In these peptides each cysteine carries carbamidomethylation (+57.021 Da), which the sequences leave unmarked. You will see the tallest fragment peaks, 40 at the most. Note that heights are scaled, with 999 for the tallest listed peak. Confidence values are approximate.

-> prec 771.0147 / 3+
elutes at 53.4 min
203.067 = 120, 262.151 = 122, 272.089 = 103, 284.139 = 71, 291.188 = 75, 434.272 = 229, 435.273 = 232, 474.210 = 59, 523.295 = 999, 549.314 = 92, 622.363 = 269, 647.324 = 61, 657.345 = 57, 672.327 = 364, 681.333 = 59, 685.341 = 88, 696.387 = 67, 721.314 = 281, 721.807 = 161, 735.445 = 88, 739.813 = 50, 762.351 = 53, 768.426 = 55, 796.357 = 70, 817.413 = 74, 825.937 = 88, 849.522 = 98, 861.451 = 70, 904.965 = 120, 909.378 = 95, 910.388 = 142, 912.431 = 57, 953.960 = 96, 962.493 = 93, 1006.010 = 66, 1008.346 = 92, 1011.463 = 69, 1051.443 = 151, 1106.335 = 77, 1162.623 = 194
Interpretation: DSSDSADGR(+6.02)AT(+79.97)PSENLVPSSAR(+6.02), probability 0.95
Chemical formula: C75[13C]12H144N29O42P
Calculated mass: 2310.0164 Da
Precursor mass error: +2.5 ppm
Explained intensity: 60%
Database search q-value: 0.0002
Protein's organism: Homo sapiens
Measured neutral mass: 2310.022 Da
Order taken from the database: D1-S2, S3-D4, S5-D7, G8-A10, P12-N15, P18-R22
Ions assigned:
203.067 = 120 = b2, 262.151 = 122 = y5²⁺, 272.089 = 103 = b3-H2O, 284.139 = 71 = ?, 291.188 = 75 = int. GR(+6.02)A, 434.272 = 229 = ?, 435.273 = 232 = ?, 474.210 = 59 = ?, 523.295 = 999 = y5, 549.314 = 92 = ?, 622.363 = 269 = y6, 647.324 = 61 = ?, 657.345 = 57 = ?, 672.327 = 364 = y12²⁺, 681.333 = 59 = ?, 685.341 = 88 = ?, 696.387 = 67 = ?, 721.314 = 281 = ?, 721.807 = 161 = ?, 735.445 = 88 = y7, 739.813 = 50 = b15-H3PO4²⁺, 762.351 = 53 = ?, 768.426 = 55 = y15-H3PO4²⁺, 796.357 = 70 = b16-H3PO4²⁺, 817.413 = 74 = y15²⁺, 825.937 = 88 = y16-H3PO4²⁺, 849.522 = 98 = ?, 861.451 = 70 = y17-H3PO4²⁺, 904.965 = 120 = y18-H3PO4²⁺, 909.378 = 95 = ?, 910.388 = 142 = ?, 912.431 = 57 = ?, 953.960 = 96 = y18²⁺, 962.493 = 93 = y19-H3PO4²⁺, 1006.010 = 66 = y20-H3PO4²⁺, 1008.346 = 92 = ?, 1011.463 = 69 = ?, 1051.443 = 151 = b11-H3PO4, 1106.335 = 77 = ?, 1162.623 = 194 = y11

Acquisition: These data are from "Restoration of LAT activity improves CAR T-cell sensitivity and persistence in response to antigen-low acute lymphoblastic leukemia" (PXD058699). organism=Homo sapiens. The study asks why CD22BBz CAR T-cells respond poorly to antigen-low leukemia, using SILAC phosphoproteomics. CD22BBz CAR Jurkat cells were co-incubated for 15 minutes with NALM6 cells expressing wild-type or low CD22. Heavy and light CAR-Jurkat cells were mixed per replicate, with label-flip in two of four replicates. Recorded for this sample: strain: Jurkat (CD22BBz CAR clone) co-incubated with NALM6; material: cells; time: 15 min co-incubation; extract: phosphopeptides (TiO2 and Fe-NTA enrichment); fraction: high pH fraction 11. Proteolysis was carried out with trypsin. MS2 spectra: HCD, acquired on Q Exactive HF-X.